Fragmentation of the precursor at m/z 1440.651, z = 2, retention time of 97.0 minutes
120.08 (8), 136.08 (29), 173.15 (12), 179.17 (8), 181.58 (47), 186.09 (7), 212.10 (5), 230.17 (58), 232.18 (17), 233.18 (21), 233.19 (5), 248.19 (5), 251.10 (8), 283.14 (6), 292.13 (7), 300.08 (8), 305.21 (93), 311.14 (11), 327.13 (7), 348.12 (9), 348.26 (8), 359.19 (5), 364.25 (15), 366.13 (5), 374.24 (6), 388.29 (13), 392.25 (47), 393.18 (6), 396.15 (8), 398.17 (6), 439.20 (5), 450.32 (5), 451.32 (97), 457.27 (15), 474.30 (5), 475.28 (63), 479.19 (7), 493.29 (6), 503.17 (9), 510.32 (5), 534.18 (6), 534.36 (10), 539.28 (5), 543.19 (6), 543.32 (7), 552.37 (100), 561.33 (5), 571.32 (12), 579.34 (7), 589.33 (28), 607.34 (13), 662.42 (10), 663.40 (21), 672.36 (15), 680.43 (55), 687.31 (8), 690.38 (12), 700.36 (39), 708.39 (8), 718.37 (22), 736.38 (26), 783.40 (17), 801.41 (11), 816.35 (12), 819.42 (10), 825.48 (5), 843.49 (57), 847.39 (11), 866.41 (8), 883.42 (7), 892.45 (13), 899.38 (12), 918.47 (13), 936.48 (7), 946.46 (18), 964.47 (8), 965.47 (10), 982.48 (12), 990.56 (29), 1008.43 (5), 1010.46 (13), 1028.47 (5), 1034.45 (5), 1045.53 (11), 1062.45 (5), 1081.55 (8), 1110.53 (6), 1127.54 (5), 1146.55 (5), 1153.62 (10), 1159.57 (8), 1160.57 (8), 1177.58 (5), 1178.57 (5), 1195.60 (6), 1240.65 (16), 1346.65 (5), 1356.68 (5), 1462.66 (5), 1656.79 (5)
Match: (+304.21)-ST(+79.97)NEM(+15.99)YVNADDSYFYQTK(+304.21)
Posterior probability: 0.65
Alternative assignments: (+304.21)-S(+79.97)TNEM(+15.99)YVNADDSYFYQTK(+304.21) [0.30]
From protein: Protein CINCH (PF3D7_0407800, Q9U0K8)
Position in protein: 1700-1717
Fragment ions (best match): 451.32 y1, 552.37 y2, 680.43 y3, 843.49 y4, 990.56 y5, 1153.62 y6, 1240.65 y7, 392.25 b1, 687.31 b3, 816.35 b4, 534.36 y2-H2O, 662.42 y3-H2O, 663.40 y3-NH3, 825.48 y4-H2O, 475.28 b2-H3PO4, 589.33 b3-H3PO4, 718.37 b4-H3PO4, 899.38 b5-CH4SO, 1028.47 b6-H3PO4, 1062.45 b6-CH4SO, 1127.54 b7-H3PO4, 364.25 a1, 186.09 int. NA, 251.10 int. SY, 283.14 int. YF-CO, 292.13 int. YQ, 311.14 int. YF, 348.12 int. DSY-H2O, 366.13 int. DSY, 393.18 int. YQT, 398.17 int. SYF, 439.20 int. FYQ, 120.08 imm. F, 136.08 imm. Y, 305.21 tag ion

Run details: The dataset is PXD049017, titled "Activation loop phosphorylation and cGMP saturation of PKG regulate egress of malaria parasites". Taxonomy: Plasmodium falciparum 3D7. The sample: strain: 3D7; material: schizonts; treatment: compound 2 for 2 h then washout for 15 min; extract: phosphopeptides (SMOAC TiO2 and Fe-NTA), high pH reversed-phase fraction; tmt mix: PKG-GFP control, pkg T695A and pkg T695E lines (rapamycin treated), 3 biological x 2 technical replicates; fraction: 4. Proteolytic enzyme: trypsin. Acquisition: HCD on Orbitrap Eclipse.